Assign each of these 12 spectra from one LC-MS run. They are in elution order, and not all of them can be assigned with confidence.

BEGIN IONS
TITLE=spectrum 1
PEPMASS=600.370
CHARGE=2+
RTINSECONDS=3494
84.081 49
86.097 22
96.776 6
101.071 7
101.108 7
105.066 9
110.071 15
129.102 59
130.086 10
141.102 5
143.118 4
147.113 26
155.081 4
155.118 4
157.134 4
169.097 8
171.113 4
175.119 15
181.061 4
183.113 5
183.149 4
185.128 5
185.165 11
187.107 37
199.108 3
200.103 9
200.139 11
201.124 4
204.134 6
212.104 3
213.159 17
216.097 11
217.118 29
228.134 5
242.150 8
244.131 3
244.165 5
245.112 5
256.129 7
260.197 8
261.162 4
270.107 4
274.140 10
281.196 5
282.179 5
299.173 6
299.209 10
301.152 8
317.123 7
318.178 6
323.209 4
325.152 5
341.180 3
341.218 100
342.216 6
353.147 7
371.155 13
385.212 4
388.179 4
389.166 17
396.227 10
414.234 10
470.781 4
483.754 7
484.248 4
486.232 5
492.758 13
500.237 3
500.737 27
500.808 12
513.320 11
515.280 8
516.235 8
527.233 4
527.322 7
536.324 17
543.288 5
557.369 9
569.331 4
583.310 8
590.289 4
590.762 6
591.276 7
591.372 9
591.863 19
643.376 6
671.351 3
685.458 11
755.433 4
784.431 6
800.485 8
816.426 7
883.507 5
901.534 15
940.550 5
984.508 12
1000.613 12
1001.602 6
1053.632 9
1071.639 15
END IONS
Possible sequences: {"KAVTDKPSIIK": "tentative", "KAVTDKPSLIK": "tentative"}
I/L variants: identical fragment masses.
Neutral mass: 1198.725 Da
Matched peaks for the first candidate: 129.102: y1-H2O; 84.081: imm. K-NH3; 147.113: y1; 86.097: imm. L/I; 591.863: precursor-NH3²⁺; 536.324: y10²⁺; 901.534: y8; 1071.639: y10; 1000.613: y9; 500.808: y9²⁺; 685.458: y6; 200.139: b2; 299.209: b3; 414.234: b8²⁺; 130.086: y1-NH3; 591.372: precursor-H2O²⁺; 557.369: y5; 1053.632: b10; 515.280: b5; 260.197: y2; 800.485: y7; 527.322: b10²⁺; 101.108: a1; 643.376: b6; 281.196: b3-H2O; 940.550: b9; 883.507: y8-H2O; 183.113: b2-NH3; 282.179: b3-NH3; 470.781: b9²⁺; 341.180: internal DKP

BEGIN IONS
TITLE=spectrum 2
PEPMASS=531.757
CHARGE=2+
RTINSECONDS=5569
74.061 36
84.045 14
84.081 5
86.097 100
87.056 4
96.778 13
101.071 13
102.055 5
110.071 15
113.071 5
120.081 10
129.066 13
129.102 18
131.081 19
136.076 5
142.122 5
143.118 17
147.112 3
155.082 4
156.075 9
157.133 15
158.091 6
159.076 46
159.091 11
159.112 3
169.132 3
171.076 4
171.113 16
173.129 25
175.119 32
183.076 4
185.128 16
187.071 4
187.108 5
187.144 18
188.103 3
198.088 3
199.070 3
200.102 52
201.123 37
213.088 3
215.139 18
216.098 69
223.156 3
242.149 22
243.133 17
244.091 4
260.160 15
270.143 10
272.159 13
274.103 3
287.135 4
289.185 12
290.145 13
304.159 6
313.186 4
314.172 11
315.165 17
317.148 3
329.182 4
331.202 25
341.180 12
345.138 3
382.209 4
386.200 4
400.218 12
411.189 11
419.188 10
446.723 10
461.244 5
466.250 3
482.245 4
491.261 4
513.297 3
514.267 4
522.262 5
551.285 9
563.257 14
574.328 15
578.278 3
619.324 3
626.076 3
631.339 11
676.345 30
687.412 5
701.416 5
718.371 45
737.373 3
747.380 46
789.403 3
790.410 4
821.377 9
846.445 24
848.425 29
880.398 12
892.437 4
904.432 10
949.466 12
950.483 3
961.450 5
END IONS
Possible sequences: {"TGDASILDDR": "confident"}
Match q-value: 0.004; Neutral mass: 1061.499 Da; Peptide ends: one end was not made by the enzyme
Matched peaks: 86.097: imm. L/I; 159.076: b2; 718.371: y6; 74.061: a1; 175.119: y1; 131.081: a2; 290.145: y2; 272.159: internal ASI; 631.339: y5; 904.432: y8; 158.091: y1-NH3; 961.450: y9; 386.200: y7-H2O²⁺; 244.091: internal GDA; 789.403: y7; 345.138: b4; 274.103: b3

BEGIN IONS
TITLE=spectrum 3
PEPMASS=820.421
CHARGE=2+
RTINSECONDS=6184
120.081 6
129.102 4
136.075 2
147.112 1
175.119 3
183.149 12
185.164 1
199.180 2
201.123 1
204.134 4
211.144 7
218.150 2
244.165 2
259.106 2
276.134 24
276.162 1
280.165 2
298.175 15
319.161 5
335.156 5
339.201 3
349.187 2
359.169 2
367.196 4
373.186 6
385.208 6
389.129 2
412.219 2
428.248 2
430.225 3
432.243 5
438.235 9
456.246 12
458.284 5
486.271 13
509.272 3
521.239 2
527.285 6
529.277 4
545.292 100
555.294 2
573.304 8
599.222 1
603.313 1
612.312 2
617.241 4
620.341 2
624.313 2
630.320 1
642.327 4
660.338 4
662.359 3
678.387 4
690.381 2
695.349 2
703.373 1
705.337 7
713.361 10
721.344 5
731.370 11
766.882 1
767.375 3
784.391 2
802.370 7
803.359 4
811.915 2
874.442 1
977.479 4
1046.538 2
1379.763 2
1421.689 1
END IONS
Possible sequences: {"AKPDIHPTWYPDAK at M+1": "tentative"}
Neutral mass: 1638.827 Da (M+1 peak)
Matched peaks: 129.102: y1-H2O; 977.479: y8; 662.359: b6; 430.225: y4; 280.165: b3-NH3; 1046.538: b9; 784.391: y13²⁺; 218.150: y2; 136.075: imm. Y; 412.219: b4; 201.123: y2-NH3; 147.112: y1; 1421.689: b12

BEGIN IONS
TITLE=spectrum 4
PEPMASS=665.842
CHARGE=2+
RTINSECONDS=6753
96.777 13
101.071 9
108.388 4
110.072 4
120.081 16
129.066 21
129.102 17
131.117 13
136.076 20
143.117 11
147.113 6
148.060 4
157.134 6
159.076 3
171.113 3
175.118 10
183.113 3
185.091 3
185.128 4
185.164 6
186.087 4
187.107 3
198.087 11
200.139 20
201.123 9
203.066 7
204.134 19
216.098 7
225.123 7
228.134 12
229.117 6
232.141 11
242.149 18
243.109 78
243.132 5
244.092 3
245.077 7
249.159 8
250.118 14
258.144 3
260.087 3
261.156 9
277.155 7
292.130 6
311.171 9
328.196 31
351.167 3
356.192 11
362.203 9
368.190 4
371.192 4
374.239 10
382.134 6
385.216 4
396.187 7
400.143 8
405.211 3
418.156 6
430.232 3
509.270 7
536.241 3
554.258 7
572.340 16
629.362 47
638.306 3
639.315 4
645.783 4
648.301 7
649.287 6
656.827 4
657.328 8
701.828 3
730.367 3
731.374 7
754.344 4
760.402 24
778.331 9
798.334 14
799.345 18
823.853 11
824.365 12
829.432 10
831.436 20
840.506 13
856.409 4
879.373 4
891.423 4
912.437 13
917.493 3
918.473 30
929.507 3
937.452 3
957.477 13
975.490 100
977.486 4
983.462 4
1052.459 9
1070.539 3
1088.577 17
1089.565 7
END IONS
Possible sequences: {"GANIGSAMGPTGLGK": "confident"}
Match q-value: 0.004; Neutral mass: 1329.669 Da; Peptide ends: one end was not made by the enzyme
Matched peaks: 975.490: y11; 243.109: b3; 629.362: y7; 328.196: a4; 918.473: y10; 760.402: y8; 129.066: b2; 200.139: internal NI-CO; 831.436: y9; 204.134: y2; 1088.577: y12; 129.102: y1-H2O; 572.340: y6; 957.477: y11-H2O; 228.134: internal NI; 198.087: internal GSA-H2O; 143.117: internal IG-CO; 356.192: b4; 374.239: y4; 101.071: a2; 657.328: precursor-NH3²⁺; 396.187: b5-NH3; 554.258: b7-NH3; 216.098: internal GSA; 147.113: y1; 186.087: internal AN; 171.113: internal IG; 258.144: internal IGS; 159.076: internal SA; 187.107: y2-NH3

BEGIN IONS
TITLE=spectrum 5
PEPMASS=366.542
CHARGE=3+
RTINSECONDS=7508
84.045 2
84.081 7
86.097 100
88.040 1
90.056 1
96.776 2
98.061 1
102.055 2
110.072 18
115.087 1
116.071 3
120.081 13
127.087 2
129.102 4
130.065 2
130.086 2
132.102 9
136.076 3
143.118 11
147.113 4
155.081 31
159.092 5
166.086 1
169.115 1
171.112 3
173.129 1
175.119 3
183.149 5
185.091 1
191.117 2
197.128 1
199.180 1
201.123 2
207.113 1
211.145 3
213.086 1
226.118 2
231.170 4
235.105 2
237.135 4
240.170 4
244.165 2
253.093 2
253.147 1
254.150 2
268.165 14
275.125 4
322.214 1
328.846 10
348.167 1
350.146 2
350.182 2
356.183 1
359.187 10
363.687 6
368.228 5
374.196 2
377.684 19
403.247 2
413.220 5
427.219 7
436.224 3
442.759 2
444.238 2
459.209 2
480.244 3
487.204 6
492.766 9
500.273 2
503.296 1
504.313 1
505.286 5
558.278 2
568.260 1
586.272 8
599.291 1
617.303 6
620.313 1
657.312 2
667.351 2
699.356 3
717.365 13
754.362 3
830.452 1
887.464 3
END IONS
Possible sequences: {"LPGLPDHHVL": "confident"}
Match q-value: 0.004; Neutral mass: 1096.604 Da; Peptide ends: one end was not made by the enzyme
Matched peaks: 86.097: imm. L/I; 155.081: internal PG; 110.072: imm. H; 268.165: b3; 717.365: y6; 143.118: internal GL-CO; 359.187: y6²⁺; 328.846: y9³⁺; 492.766: y9²⁺; 132.102: y1; 586.272: internal PDHHV; 487.204: internal PDHH; 617.303: internal PGLPDH; 183.149: a2; 505.286: y4; 368.228: y3; 275.125: internal HH; 231.170: y2; 240.170: a3; 237.135: internal HV; 887.464: y8; 171.112: internal GL; 480.244: internal PGLPD; 211.145: b2; 699.356: y6-H2O; 350.182: y6-H2O²⁺; 444.238: y8²⁺; 127.087: internal PG-CO; 350.146: internal PDH; 253.093: internal DH; 253.147: y4²⁺; 620.313: y5; 88.040: imm. D; 213.086: internal PD; 185.091: internal PD-CO; 830.452: y7

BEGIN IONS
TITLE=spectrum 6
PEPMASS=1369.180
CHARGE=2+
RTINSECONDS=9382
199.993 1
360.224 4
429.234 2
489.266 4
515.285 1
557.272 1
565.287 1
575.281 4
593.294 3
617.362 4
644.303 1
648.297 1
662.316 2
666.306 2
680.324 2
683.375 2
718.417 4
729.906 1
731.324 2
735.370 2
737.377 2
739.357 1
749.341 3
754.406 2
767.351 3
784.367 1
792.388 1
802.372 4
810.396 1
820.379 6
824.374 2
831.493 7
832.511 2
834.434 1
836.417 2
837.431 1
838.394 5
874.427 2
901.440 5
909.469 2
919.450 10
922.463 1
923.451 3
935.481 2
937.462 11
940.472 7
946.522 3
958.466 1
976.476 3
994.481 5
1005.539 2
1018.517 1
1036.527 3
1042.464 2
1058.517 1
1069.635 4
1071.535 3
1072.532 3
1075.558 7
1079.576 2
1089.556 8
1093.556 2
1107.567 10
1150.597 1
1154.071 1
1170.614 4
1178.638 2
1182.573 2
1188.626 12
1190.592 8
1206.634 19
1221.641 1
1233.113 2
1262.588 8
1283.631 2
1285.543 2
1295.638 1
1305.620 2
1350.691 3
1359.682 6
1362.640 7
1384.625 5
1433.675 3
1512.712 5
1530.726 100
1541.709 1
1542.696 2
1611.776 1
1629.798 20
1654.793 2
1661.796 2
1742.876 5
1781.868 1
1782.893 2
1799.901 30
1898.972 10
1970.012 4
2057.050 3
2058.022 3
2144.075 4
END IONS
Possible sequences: {"GLTTGYESAVAIPSAGDAEDLTKENVK at M+1": "leaning", "GLTTGYSEAVAIPSAGDAEDLTKENVK at M+1": "doubtful"}
Two adjacent residues could be the other way round.
Neutral mass: 2736.345 Da (M+1 peak)
Matched peaks for the first candidate: 831.493: y7; 1075.558: y9; 1359.682: precursor-H2O²⁺; 489.266: y4; 617.362: y5; 575.281: b6-H2O; 2144.075: y21; 718.417: y6; 360.224: y3; 1072.532: y21²⁺; 946.522: y8; 593.294: b6; 1182.573: y23²⁺; 1283.631: y25²⁺; 1661.796: b18; 1233.113: y24²⁺; 1154.071: y22²⁺; 1295.638: b26²⁺

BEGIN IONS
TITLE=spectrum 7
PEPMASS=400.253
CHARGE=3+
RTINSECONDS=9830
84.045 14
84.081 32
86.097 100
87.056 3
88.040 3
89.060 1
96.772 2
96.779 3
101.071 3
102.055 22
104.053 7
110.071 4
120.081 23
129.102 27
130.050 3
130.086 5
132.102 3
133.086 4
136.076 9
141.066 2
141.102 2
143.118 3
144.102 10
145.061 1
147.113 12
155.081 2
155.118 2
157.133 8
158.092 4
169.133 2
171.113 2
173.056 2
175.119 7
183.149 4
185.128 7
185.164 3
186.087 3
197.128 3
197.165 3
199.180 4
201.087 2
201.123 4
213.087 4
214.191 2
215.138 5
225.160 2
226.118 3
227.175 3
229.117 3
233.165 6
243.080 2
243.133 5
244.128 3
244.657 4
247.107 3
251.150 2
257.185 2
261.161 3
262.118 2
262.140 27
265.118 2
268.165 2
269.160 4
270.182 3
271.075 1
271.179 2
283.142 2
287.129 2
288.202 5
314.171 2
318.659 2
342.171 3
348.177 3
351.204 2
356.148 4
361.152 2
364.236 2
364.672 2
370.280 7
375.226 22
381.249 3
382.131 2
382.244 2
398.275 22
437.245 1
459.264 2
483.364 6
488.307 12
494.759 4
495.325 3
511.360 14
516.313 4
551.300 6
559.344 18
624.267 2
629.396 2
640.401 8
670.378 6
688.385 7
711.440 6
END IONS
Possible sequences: {"KIGVLEALIDK": "confident"}
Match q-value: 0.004; Neutral mass: 1197.737 Da; Peptide ends: one end was not made by the enzyme
Matched peaks: 86.097: imm. L/I; 84.081: imm. K-NH3; 262.140: y2; 129.102: y1-H2O; 102.055: imm. E; 398.275: b4; 375.226: y3; 559.344: y5; 511.360: b5; 84.045: imm. E-H2O; 147.113: y1; 488.307: y4; 640.401: b6; 157.133: internal AL-CO; 688.385: y6; 370.280: a4; 185.128: internal AL; 670.378: y6-H2O; 483.364: a5; 711.440: b7; 130.086: y1-NH3; 215.138: internal LE-CO; 243.133: internal LE; 199.180: internal LI-CO; 244.657: y4²⁺; 201.123: internal ID-CO; 88.040: imm. D; 143.118: internal IG-CO; 381.249: b4-NH3; 270.182: internal IGV; 244.128: y2-H2O; 229.117: internal ID; 227.175: internal LI; 314.171: internal LEA; 141.102: b3-H2O²⁺; 171.113: internal IG; 201.087: internal EA; 225.160: b2-NH3; 214.191: a2

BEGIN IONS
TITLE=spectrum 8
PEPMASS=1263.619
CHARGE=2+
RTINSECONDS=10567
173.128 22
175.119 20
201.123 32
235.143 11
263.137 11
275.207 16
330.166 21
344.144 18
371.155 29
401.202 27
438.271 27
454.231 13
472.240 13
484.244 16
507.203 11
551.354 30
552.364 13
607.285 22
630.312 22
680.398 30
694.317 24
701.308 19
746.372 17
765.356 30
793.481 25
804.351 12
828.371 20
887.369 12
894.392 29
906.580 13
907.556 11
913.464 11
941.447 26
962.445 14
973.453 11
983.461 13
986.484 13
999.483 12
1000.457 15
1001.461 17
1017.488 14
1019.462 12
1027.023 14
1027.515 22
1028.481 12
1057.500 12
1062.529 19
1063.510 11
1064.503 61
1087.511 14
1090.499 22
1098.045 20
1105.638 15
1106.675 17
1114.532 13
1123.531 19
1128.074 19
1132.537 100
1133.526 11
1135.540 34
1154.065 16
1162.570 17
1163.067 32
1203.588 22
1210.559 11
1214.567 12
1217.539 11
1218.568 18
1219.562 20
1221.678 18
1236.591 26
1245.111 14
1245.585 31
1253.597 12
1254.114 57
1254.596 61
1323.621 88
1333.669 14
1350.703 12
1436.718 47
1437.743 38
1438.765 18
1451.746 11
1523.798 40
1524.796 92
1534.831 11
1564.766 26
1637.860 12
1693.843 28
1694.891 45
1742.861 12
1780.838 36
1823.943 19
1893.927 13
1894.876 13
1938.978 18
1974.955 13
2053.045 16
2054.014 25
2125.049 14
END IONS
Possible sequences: {"SIDAANEEGISSEDQ(deam)ALLELYKK at M+2": "fairly confident"}
Neutral mass: 2525.223 Da (M+2 peak)
Matched peaks: 1524.796: y13; 1254.114: precursor-NH3²⁺; 1694.891: y15; 1437.743: y12; 1163.067: y21²⁺ 13C; 201.123: b2; 551.354: y4; 680.398: y5; 438.271: y3; 793.481: y6; 173.128: a2; 1823.943: y16; 701.308: b7; 1221.678: y10; 1001.461: b10 13C; 1162.570: y21²⁺; 275.207: y2; 1000.457: b10; 1333.669: y11-NH3; 906.580: y7; 1637.860: y14; 1253.597: precursor-H2O²⁺; 887.369: b9; 1350.703: y11

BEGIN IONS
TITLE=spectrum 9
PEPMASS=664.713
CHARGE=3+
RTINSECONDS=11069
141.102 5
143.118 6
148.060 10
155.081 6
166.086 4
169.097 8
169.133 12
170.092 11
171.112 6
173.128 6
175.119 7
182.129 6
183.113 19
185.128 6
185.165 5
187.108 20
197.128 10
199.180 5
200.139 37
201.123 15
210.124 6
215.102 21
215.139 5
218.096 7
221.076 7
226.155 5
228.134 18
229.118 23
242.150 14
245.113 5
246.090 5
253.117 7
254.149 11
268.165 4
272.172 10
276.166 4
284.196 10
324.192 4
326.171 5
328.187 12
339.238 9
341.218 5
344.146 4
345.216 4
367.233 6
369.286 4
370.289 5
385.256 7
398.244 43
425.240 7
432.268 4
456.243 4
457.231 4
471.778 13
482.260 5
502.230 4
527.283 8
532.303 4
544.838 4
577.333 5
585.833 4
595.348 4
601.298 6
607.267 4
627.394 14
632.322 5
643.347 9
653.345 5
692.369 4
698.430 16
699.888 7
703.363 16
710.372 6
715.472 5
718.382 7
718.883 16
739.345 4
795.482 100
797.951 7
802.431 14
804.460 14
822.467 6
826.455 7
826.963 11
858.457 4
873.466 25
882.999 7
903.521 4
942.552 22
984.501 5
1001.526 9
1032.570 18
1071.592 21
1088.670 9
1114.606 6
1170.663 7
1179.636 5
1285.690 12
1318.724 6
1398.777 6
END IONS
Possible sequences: {"QVIGPVLDVEFPAGK(cam)LPR": "leaning"}
Neutral mass: 1991.117 Da
Matched peaks: 795.482: y7; 398.244: b4; 200.139: a2; 229.118: internal LD; 942.552: y8; 215.102: internal DV; 1071.592: y9; 187.108: internal DV-CO; 228.134: b2; 1032.570: b10-H2O; 698.430: y6; 201.123: internal LD-CO; 627.394: y5; 804.460: b8-H2O; 471.778: y8²⁺; 328.187: internal VLD; 169.133: internal PV-CO; 1285.690: y11; 254.149: internal GPV; 826.963: y15²⁺ 13C; 272.172: y2; 197.128: internal PV; 643.347: y11²⁺; 169.097: internal PA; 826.455: y15²⁺; 1170.663: y10; 425.240: internal PVLD; 699.888: y12²⁺; 385.256: y3; 882.999: y16²⁺; 175.119: y1; 797.951: y14²⁺; 367.233: internal VIGP; 1398.777: y12; 210.124: b2-H2O; 822.467: b8; 171.112: internal IG; 155.081: internal GP; 143.118: internal IG-CO; 141.102: internal PA-CO; 577.333: b6-NH3; 341.218: b3; 1179.636: b11-H2O; 344.146: internal DVE; 324.192: b3-NH3; 903.521: b9-H2O; 585.833: y10²⁺; 268.165: internal IGP; 457.231: internal LDVE

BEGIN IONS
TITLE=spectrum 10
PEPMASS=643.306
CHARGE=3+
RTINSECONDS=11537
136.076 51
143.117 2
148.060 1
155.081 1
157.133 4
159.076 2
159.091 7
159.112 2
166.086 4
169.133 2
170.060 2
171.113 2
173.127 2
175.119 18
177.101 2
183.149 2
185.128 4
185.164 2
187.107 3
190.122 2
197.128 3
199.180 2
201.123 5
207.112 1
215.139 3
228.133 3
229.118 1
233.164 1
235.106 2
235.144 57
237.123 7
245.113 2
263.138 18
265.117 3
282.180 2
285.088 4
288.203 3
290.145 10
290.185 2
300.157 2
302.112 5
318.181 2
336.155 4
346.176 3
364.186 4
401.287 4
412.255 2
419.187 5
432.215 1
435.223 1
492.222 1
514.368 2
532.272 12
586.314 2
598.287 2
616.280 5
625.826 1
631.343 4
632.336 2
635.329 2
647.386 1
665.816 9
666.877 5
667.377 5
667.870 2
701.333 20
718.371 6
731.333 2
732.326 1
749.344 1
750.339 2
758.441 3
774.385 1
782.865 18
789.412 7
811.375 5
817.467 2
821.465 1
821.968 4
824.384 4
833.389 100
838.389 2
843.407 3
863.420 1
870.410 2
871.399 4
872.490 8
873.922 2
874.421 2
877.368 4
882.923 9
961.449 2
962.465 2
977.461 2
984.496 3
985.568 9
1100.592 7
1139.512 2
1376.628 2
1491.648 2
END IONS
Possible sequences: {"YVTYAVFTGDASILDDR + a sodium ion in place of a proton (+21.982 Da) (site open)": "fairly confident"}
Neutral mass: 1926.896 Da
Matched peaks: 833.389: y15²⁺; 235.144: a2; 136.076: imm. Y; 701.333: y13²⁺; 175.119: y1; 782.865: y14²⁺; 263.138: b2; 290.145: y2; 665.816: y12²⁺; 882.923: y16²⁺; 789.412: y7; 237.123: internal TY-CO; 718.371: y6; 616.280: y11²⁺; 201.123: internal VT; 631.343: y5; 364.186: b3; 824.384: y15-H2O²⁺; 336.155: internal TYA; 265.117: internal TY; 346.176: b3-H2O; 171.113: internal AV; 874.421: y16-H2O²⁺ 13C; 173.127: internal VT-CO; 143.117: internal AV-CO; 318.181: internal AVF; 873.922: y16-H2O²⁺; 159.076: internal TG; 598.287: b5; 235.106: internal YA; 492.222: y9²⁺; 229.118: internal LD; 207.112: internal YA-CO; 435.223: internal VTYA

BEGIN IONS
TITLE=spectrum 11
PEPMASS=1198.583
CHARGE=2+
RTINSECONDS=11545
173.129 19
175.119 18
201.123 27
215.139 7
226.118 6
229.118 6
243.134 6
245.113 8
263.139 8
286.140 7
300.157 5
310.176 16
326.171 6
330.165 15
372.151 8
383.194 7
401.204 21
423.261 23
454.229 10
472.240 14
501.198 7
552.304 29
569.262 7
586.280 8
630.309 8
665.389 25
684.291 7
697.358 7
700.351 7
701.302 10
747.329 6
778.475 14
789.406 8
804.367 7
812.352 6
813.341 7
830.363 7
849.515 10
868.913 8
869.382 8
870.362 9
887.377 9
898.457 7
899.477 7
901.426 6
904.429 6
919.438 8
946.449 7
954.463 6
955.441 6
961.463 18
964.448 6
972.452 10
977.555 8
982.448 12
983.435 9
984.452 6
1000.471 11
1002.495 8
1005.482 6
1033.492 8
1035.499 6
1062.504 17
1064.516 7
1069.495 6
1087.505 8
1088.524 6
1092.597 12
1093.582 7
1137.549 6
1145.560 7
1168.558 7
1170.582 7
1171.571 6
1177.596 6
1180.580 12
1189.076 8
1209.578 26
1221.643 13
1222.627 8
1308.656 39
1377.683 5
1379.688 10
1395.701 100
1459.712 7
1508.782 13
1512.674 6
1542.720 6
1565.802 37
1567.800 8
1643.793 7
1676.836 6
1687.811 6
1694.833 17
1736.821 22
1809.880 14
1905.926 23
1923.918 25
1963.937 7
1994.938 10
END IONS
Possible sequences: {"SIDAANEEGISSEDQALLELYK at M+1": "confident"}
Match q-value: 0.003; Neutral mass: 2395.151 Da (M+1 peak)
Matched peaks: 1395.701: y12; 1308.656: y11; 1565.802: y14; 552.304: y4; 201.123: b2; 665.389: y5; 423.261: y3; 173.129: a2; 1694.833: y15; 310.176: y2; 778.475: y6; 1508.782: y13; 1221.643: y10; 1092.597: y9; 982.448: b10-H2O; 1000.471: b10; 849.515: y7; 701.302: b7; 983.435: b10-NH3; 887.377: b9; 870.362: b9-NH3; 1189.076: precursor-H2O²⁺; 372.151: internal DAAN; 1087.505: b11; 977.555: y8; 215.139: internal LE-CO; 813.341: b8-NH3; 684.291: b7-NH3; 1145.560: y21-H2O²⁺; 830.363: b8; 812.352: b8-H2O; 1069.495: b11-H2O; 229.118: internal ID; 1676.836: y15-H2O; 243.134: internal LE; 1377.683: y12-H2O; 300.157: internal IDA

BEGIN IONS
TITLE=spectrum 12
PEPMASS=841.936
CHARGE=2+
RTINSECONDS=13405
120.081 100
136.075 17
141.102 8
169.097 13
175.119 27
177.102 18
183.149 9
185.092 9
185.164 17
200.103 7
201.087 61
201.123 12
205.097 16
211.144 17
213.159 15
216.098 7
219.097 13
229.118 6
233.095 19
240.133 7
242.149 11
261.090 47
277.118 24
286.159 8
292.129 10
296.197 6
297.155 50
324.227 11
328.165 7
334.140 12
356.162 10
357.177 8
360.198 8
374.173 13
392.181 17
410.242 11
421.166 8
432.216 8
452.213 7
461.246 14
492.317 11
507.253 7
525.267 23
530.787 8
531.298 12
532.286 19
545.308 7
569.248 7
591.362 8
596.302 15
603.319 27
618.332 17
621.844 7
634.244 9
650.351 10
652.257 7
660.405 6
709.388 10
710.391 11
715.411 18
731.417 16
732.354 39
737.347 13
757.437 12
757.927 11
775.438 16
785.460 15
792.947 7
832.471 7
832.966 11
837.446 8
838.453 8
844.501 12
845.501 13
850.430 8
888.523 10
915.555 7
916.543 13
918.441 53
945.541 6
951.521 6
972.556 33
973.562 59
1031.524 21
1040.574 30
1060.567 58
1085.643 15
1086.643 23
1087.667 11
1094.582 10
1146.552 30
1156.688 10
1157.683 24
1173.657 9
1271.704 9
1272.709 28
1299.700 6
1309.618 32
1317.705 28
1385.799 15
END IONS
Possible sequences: {"IPIPAPADLGDLSGFEA": "confident"}
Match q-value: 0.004; Neutral mass: 1681.857 Da; Peptide ends: one end was not made by the enzyme
Matched peaks: 120.081: imm. F; 201.087: y2-H2O; 1060.567: b11; 1317.705: b14; 211.144: b2; 775.438: b8; 219.097: y2; 334.140: internal GFE; 757.437: b8-H2O; 492.317: b5; 324.227: b3; 292.129: internal SGF; 888.523: b9; 1173.657: b12; 183.149: a2; 357.177: internal ADLG; 240.133: internal APA; 452.213: internal PAPAD; 1299.700: b14-H2O; 945.541: b10; 660.405: b7

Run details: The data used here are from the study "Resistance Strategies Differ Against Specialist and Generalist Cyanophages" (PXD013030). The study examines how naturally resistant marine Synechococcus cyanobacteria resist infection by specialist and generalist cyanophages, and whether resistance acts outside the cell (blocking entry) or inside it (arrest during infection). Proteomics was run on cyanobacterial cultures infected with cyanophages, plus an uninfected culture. Sample details: organism: Synechococcus; treatment: cyanophage infection. enzyme=trypsin. Instrument: Q Exactive; fragmentation: HCD.